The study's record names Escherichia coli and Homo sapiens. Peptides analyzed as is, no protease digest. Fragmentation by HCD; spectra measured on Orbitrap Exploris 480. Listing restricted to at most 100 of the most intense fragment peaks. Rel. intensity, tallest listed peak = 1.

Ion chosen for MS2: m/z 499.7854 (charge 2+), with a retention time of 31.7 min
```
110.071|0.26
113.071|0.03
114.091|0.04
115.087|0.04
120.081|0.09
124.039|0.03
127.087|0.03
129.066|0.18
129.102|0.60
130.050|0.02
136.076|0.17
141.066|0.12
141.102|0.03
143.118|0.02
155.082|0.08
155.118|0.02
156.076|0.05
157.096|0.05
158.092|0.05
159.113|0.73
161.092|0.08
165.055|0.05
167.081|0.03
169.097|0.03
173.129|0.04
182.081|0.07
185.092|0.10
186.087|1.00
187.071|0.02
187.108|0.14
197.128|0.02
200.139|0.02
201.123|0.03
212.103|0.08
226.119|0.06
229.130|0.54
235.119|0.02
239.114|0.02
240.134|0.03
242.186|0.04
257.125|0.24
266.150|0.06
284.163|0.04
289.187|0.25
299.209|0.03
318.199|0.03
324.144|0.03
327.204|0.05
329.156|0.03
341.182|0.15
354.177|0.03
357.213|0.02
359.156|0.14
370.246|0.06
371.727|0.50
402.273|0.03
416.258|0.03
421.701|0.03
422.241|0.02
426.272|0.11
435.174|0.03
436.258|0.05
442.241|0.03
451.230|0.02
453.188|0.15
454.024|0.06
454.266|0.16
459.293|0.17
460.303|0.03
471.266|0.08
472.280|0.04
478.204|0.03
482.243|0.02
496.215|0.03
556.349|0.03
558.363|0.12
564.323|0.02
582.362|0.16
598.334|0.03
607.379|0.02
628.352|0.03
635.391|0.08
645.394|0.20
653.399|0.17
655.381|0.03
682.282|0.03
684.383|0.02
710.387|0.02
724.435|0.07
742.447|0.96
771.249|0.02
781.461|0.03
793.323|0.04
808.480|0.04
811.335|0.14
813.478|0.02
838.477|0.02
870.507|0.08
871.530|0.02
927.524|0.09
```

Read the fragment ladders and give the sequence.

Precursor at m/z 499.7854 and 2+, hence neutral mass 997.556 Da.

With water plus a proton (19.018) as the starting point, the y ladder from the C-terminus reads:
y2 161.092: +142.074 = a gap consistent with A + A
y3 289.187: +128.095 = K
y4 402.273: +113.086 = L/I
y5 459.293: +57.020 = G
y6 558.363: +99.070 = V
y7 645.394: +87.031 = S
y8 742.447: +97.053 = P
y9 813.478: +71.031 = A
y10 870.507: +57.029 = G
y11 927.524: +57.017 = G
Interval from the last y ion to the full peptide (MH+): 71.04 = A

We read the b series from the N-terminus, starting from a proton (1.007):
b(n) 129.066: +128.059 = perhaps Q, or A + G (order unknown)
b(n) 186.087: +57.021 = G
b(n) 257.125: +71.038 = A
b(n) 354.177: +97.052 = P
b(n) 710.387: +356.210 = a stretch that the mass alone does not identify
b(n) 838.477: +128.090 = K
Delta mass, final b ion to full peptide (MH+ minus water): 142.08 = a gap consistent with A + A

From these steps alone: AGGAPSVGLK{142.074}. I and L are not distinguished.

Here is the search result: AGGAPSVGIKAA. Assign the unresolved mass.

The gap of 142.074 is AA, calculated 142.074.
Total: 997.556 Da calculated, 997.556 Da from the precursor.

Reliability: secure, 99%
Ions assigned:
b2+	129.066
a3+	158.092
y2+	161.092
b3+	186.087
int. GAP	226.119
a4+	229.130
b4-H2O+	239.114
b4+	257.125
int. PSV-H2O	266.150
int. PSV	284.163
y3+	289.187
int. GIK	299.209
int. PSVG	341.182
b5+	354.177
int. SVGI	357.213
int. GIKA	370.246
y8++	371.727
y4+	402.273
int. PSVGI	454.266
y5+	459.293
y6+	558.363
int. PSVGIK	582.362
y7+	645.394
b9+	710.387
y8-H2O+	724.435
y8+	742.447
y9+	813.478
b10+	838.477
y10+	870.507
y11+	927.524